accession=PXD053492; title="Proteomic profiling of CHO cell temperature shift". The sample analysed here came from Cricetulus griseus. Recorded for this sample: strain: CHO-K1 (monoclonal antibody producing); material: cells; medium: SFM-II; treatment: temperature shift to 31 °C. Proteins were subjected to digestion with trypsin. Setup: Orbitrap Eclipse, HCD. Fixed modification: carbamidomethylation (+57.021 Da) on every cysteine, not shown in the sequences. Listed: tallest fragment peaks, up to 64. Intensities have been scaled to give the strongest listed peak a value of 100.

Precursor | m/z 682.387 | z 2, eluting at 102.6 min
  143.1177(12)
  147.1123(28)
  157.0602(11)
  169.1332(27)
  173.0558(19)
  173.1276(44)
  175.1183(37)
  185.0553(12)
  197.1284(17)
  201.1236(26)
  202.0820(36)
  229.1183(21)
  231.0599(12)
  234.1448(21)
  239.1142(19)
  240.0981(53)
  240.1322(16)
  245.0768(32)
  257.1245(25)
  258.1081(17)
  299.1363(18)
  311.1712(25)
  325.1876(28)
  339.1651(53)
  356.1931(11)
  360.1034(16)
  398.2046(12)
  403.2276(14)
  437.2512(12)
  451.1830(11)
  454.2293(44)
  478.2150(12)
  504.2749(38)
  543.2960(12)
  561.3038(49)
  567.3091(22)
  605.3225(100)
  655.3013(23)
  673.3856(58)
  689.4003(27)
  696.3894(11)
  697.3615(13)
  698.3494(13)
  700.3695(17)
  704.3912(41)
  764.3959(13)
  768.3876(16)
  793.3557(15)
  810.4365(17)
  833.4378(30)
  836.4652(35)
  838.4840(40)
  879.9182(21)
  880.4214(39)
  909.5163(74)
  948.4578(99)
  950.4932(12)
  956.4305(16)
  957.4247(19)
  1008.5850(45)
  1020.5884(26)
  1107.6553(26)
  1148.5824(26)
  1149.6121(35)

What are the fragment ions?
147.1123: y1
838.4840: y7
909.5163: y8
1008.5850: y9
1107.6553: y10
257.1245: b2
356.1931: b3
810.4365: b8
239.1142: b2-H2O
240.0981: b2-NH3
339.1651: b3-NH3
437.2512: b4-H2O
673.3856: precursor-H2O²⁺

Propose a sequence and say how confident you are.
QQVVAGINFFIK
Conf.: secure, 99%
Further peaks fit a co-eluting peptide: DGIDDESYEAIFKPVMSK/3 at m/z 681.99, with b2 173.0558, y2 234.1448, y5 561.3038, y6 689.4003, y7 836.4652, y9 1020.5884